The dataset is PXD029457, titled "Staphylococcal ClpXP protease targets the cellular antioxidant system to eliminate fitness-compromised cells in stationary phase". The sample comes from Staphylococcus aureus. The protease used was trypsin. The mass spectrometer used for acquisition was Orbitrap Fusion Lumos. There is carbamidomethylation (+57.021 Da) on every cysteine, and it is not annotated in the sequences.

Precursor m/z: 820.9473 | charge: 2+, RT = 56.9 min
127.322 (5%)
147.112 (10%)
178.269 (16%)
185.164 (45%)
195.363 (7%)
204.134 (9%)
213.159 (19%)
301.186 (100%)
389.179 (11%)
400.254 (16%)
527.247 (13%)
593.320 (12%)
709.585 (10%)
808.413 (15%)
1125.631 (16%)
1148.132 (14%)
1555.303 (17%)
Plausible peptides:
  VIDSTGALNLQEVPGK [90%]
Mods: none; Formula: C71H121N19O25; Backbone bonds with an ion: 6 of 15; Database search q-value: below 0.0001; Precursor neutral mass: 1639.880 Da; Residues whose order the peaks leave open: V1-I2, D3-T5, G6-E12
Interpreted peaks: y3 at 301.186, a2 at 185.164, b2 at 213.159, y11 at 1125.631, y4 at 400.254, y1 at 147.112, y2 at 204.134